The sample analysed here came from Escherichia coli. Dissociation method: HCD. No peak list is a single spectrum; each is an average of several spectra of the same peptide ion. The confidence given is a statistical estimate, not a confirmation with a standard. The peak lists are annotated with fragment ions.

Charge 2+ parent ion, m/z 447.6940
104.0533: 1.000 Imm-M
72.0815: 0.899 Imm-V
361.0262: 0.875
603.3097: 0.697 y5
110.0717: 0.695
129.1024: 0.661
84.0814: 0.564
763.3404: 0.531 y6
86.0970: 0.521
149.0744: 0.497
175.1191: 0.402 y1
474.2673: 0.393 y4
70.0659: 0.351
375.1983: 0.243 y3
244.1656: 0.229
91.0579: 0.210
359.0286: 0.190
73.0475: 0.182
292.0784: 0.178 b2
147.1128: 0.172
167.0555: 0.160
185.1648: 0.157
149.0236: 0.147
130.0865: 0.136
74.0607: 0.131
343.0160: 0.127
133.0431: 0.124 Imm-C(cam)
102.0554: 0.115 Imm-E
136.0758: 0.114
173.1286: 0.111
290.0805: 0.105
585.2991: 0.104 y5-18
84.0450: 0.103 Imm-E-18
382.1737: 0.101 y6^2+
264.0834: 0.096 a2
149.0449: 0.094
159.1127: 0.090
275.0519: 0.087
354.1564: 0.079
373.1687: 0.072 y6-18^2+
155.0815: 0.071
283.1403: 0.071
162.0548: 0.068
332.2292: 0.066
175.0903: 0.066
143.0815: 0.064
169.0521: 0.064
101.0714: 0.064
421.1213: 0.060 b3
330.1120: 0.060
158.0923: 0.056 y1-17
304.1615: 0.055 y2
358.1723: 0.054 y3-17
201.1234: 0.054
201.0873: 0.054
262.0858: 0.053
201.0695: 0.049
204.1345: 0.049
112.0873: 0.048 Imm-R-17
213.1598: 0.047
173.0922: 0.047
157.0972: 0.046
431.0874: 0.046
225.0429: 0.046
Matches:
#1 MC(+57.02)EVAER: confident, 99%
Modifications: carbamidomethylation on C2
Calculated monoisotopic mass: 893.3735 Da
Backbone bonds with an ion: 6 of 6
Protein: Putative aga operon transcriptional repressor (agaR, P0ACK2)
Organism: Escherichia coli
Order not fixed by the main ion series: none